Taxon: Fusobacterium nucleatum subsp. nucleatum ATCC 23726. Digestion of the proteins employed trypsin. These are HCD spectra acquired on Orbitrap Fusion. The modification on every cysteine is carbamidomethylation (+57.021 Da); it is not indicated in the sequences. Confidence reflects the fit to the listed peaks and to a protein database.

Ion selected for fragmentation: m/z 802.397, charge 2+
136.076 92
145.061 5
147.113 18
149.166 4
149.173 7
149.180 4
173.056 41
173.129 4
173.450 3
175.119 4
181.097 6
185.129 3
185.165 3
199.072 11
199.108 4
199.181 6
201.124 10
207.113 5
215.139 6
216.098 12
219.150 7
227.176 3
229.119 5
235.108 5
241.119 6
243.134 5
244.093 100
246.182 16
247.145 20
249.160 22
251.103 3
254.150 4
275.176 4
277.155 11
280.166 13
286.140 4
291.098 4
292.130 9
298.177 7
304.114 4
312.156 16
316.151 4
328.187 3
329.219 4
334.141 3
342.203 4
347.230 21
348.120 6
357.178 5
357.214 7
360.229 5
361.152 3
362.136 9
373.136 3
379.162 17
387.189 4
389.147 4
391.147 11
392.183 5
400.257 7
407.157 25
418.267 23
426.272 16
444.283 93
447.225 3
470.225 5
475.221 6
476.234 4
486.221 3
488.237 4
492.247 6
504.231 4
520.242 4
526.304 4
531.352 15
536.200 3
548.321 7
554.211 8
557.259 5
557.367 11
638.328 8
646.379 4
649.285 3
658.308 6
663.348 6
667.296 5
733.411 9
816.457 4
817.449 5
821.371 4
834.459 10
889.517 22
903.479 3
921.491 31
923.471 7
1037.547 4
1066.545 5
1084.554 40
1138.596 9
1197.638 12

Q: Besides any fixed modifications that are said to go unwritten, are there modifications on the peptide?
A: No, there is none to report.

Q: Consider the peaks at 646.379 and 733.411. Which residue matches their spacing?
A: Delta = 87.032; match: serine (S) (residue mass 87.032).

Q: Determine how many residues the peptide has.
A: The peptide has 15 residues.

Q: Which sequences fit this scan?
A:
1) DGAYLYSTSDIATVK, 99%

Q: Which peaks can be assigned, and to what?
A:
- imm. Y, 136.08
- a2, 145.06
- y1, 147.11
- b2, 173.06
- internal TV-CO, 173.13
- internal IA, 185.13
- internal TV, 201.12
- internal AY-CO, 207.11
- a3, 216.10
- internal DI, 229.12
- internal AY, 235.11
- b3, 244.09
- y2, 246.18
- internal YL-CO, 249.16
- internal YS, 251.10
- internal YL, 277.16
- internal GAY, 292.13
- internal TSD, 304.11
- internal SDI, 316.15
- y3-H2O, 329.22
- y3, 347.23
- a4, 379.16
- internal SDIA, 387.19
- b4-H2O, 389.15
- internal STSD, 391.15
- y4-H2O, 400.26
- b4, 407.16
- y4, 418.27
- a5, 492.25
- b5, 520.24
- y5, 531.35
- y6, 646.38
- y7, 733.41
- y8, 834.46
- y9-H2O, 903.48
- y9, 921.49
- y10-H2O, 1066.55
- y10, 1084.55
- y11, 1197.64

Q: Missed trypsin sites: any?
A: There are none.

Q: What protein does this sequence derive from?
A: Arginine--tRNA ligase (argS, Q8RG14), residues 304 to 318.

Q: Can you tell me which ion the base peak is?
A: At m/z 244.093: b3, corresponding to the first 3 residues (DGA), charge 1+.